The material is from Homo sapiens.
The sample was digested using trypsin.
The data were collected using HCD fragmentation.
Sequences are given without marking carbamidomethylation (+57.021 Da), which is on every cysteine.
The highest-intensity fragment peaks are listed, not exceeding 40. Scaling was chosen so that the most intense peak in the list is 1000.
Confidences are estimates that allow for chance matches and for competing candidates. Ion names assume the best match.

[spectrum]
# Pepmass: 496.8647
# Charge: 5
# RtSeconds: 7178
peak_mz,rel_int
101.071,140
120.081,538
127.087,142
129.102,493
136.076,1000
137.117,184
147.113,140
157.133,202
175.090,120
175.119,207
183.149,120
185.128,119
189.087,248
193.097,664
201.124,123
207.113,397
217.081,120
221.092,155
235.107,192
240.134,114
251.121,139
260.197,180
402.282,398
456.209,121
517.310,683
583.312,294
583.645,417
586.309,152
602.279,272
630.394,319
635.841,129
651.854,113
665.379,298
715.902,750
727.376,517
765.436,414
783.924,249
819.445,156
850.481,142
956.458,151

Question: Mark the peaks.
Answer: 101.071 immonium Q | 120.081 immonium F | 136.076 immonium Y | 157.133 int(AL-CO) | 175.119 y1 | 185.128 int(AL) | 189.087 a2 | 193.097 int(GY-CO) | 217.081 b2 | 221.092 int(GY) | 402.282 y3 | 456.209 b4-H2O | 517.310 y4 | 602.279 b5 | 630.394 y5 | 727.376 y12^2 | 783.924 y13^2 | 819.445 y14^2 | 850.481 y7

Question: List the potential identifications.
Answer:
1. SEKEQLQALNDRFAGYIDKVR - confident, 99%

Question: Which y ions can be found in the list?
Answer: y1, y3, y4, y5, y7, y12, y13 and y14.